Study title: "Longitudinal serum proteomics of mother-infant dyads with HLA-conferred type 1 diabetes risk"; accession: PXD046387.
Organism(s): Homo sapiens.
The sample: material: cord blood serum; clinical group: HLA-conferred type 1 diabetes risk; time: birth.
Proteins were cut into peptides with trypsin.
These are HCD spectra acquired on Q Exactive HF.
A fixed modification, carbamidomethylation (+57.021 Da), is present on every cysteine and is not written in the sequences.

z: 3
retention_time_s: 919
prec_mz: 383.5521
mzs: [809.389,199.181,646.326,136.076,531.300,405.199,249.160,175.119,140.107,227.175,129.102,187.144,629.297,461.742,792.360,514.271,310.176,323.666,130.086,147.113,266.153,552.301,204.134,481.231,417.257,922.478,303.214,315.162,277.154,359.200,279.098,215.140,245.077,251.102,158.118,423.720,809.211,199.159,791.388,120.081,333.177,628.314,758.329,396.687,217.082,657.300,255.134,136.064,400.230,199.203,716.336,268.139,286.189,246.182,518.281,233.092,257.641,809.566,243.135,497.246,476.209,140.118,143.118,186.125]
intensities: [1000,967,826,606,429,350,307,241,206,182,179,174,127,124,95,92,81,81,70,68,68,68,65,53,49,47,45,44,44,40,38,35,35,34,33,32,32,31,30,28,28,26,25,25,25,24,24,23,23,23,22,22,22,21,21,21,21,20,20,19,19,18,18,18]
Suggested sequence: LLIYDNNKR (almost certain, 99%)
Calculated monoisotopic mass: 1147.6350 Da
Intensity explained: 78%
Protein: Immunoglobulin lambda variable 1-51 (IGLV1-51, P01701)
Location: 66-74
Species: Homo sapiens
Neutral mass: 1147.634 Da
Interpreted peaks:
y1	175.119
y2	303.214
y3	417.257
y4	531.300
y4^2	266.153
y5	646.326
y5^2	323.666
y6	809.389
y6^2	405.199
y7	922.478
y7^2	461.742
y8^2	518.281
b2	227.175
y2-NH3	286.189
y3-NH3	400.230
y4-NH3	514.271
y4-NH3^2	257.641
y5-H2O	628.314
y5-NH3	629.297
y6-NH3	792.360
y6-NH3^2	396.687
a2	199.181
internal IY-CO	249.160
internal YD-CO	251.102
internal IY	277.154
internal YD	279.098
imm(Y)	136.076